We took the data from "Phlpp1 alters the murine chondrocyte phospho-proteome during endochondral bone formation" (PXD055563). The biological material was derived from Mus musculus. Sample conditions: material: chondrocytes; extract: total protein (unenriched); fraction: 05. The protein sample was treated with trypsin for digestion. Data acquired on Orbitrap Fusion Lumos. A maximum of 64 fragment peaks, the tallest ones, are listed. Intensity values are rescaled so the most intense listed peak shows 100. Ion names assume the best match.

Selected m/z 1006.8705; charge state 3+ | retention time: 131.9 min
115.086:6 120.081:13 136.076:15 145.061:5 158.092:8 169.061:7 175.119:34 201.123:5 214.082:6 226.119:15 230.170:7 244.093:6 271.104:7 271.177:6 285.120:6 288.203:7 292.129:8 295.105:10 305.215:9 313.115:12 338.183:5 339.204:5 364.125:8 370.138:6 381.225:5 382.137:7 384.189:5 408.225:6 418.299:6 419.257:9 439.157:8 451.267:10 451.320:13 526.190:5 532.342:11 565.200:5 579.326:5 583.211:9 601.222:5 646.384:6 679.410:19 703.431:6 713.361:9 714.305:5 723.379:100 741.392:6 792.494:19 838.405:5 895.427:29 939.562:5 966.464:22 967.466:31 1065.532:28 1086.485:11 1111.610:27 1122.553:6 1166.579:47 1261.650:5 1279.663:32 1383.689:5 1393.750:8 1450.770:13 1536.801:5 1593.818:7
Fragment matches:
175.119,y1
338.183,y2
451.267,y3
713.361,y5
1086.485,y9
1383.689,y12
419.257,b1
532.342,b2
679.410,b3
792.494,b4
939.562,b5
1111.610,b7
158.092,y1-NH3
339.204,internal PQL
120.081,F immonium
136.076,Y immonium
305.215,intact tag
Ranking:
* (tmtpro)-NIFIFGDPQLSVIALGSNDFDIYR (confidence 99%)
Mods: a TMTpro tag on the N-terminus
Molecular formula: C134[13C]7H213N31[15N]2O40
Monoisotopic mass: 3017.5823 Da
Error: +2.4 ppm
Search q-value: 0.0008
Protein: Sphingosine-1-phosphate lyase 1 (Sgpl1, Q8R0X7)
Species: Mus musculus
Neutral mass: 3017.590 Da
Residues the ladder does not order: G6-D7, P8-V12, I13-L15, G16-D19, F20-D21